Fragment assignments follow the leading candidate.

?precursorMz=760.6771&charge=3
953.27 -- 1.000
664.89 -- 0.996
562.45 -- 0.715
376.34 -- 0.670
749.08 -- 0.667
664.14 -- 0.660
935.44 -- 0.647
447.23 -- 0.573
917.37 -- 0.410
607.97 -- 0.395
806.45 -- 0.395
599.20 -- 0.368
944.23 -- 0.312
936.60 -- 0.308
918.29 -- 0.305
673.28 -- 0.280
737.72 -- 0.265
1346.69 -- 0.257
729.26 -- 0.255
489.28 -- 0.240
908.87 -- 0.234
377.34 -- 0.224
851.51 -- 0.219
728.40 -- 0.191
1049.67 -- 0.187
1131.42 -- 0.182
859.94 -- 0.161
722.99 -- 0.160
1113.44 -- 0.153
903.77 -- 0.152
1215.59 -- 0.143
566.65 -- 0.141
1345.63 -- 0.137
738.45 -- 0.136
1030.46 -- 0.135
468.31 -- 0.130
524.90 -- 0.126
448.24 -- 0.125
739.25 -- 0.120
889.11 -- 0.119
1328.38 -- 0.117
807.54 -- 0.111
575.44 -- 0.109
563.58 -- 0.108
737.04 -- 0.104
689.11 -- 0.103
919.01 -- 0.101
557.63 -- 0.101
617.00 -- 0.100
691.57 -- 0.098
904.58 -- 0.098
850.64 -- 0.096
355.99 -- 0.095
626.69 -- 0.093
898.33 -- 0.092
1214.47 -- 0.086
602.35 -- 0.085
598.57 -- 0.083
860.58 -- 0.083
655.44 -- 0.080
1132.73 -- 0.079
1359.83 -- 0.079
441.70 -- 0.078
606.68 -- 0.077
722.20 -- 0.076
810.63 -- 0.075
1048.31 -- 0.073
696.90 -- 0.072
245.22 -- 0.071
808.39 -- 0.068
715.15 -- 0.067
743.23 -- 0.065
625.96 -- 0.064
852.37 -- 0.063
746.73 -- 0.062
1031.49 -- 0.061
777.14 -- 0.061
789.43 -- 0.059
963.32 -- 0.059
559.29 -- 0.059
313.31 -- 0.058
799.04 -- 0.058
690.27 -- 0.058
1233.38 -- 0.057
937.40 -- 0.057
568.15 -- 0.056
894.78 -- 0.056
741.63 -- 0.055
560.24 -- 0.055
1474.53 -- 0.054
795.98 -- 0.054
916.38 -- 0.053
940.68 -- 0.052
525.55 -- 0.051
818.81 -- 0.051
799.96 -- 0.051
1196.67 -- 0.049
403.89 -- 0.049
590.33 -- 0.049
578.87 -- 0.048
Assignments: 376.34 y1 | 447.23 y2 | 562.45 y3 | 691.57 y4 | 806.45 y5 | 403.89 y5^2 | 935.44 y6 | 468.31 y6^2 | 524.90 y7^2 | 575.44 y8^2 | 625.96 y9^2 | 777.14 y12^2 | 916.38 b6 | 1030.46 b7 | 1131.42 b8 | 1345.63 b10 | 1474.53 b11 | 737.72 b11^2 | 859.94 b13^2 | 917.37 b14^2 | 953.27 b15^2 | 789.43 y5-NH3 | 898.33 b6-H2O | 1113.44 b8-H2O | 1214.47 b9-H2O | 607.97 b9-H2O^2 | 689.11 b11-H3PO4^2 | 944.23 b15-H2O^2 | 566.65 b8^2 or y8-H2O^2 | 617.00 b9^2 or y9-H2O^2 | 673.28 b10^2 or y4-H2O | 377.34 y1 13C | 448.24 y2 13C | 563.58 y3 13C | 807.54 y5 13C | 936.60 y6 13C
ID: [TMT6plex]-ES[Phospho]SDSTNTTIEDEDAK[TMT6plex]
Match probability: 65%
Not ruled out: [TMT6plex]-ESS[Phospho]DSTNTTIEDEDAK[TMT6plex], probability 30%
Too few site-determining ions to place the modification firmly.
Protein: Calcium/calmodulin-dependent protein kinase type II subunit beta (Camk2b, P28652)
Residues: 393-408
Taxon: Mus musculus
Precursor neutral mass: 2279.009 Da

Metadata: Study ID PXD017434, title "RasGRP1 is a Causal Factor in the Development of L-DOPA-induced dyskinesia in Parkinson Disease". The sample was taken from Mus musculus. Sample conditions: material: striatum; treatment: L-DOPA; extract: phosphopeptide enrichment (Fe-NTA). Cleaved with trypsin. Mass spectrometer Orbitrap Fusion, fragmentation CID. Low-resolution MS/MS; allow 0.5 m/z on fragment masses.